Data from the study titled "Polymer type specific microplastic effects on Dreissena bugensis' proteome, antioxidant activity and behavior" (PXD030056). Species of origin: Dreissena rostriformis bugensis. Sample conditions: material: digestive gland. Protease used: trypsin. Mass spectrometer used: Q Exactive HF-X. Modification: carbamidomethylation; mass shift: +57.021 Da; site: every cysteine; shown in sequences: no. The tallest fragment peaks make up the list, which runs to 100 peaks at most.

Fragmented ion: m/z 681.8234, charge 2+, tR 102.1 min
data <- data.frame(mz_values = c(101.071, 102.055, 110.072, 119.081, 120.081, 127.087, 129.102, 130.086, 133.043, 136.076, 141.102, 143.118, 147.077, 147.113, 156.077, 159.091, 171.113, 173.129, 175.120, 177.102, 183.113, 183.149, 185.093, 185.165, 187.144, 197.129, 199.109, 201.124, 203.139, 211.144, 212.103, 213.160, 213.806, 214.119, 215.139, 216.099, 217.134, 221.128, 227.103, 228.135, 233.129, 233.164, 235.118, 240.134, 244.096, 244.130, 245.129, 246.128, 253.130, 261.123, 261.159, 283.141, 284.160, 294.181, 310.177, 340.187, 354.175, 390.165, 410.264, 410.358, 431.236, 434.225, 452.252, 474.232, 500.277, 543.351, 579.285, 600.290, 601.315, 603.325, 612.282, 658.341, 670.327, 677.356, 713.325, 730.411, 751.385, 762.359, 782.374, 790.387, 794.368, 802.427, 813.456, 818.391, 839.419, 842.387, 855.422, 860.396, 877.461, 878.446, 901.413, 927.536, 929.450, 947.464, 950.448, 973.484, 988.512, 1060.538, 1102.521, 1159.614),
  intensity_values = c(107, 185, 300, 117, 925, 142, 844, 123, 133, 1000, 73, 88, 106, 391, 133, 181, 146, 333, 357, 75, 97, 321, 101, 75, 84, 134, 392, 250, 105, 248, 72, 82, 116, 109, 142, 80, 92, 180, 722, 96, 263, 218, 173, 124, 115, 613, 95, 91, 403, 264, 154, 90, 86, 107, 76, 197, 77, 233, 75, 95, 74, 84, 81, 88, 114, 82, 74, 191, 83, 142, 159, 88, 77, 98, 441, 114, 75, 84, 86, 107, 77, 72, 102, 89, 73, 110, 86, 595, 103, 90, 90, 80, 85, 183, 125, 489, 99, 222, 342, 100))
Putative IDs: {"YPEIFTCGTFK": 0.99}
Theoretical neutral mass: 1361.6326 Da
Precursor error: -0.2 ppm
Intensity explained: 39%
Bond coverage: 9 of 10
Neutral mass: 1361.632 Da
What each peak is: immonium Y (136.076); immonium F (120.081); y1-18 (129.102); y7 (860.396); y8 (973.484); y6 (713.325); y1 (147.113); y9 (1102.521); b2 (261.123); a2 (233.129); b3 (390.165); PEI internal (340.187); y10^2 (600.290); immonium E (102.055); y5 (612.282); immonium C(cam) (133.043); y1-17 (130.086); y7-18 (842.387); y2 (294.181); y4 (452.252)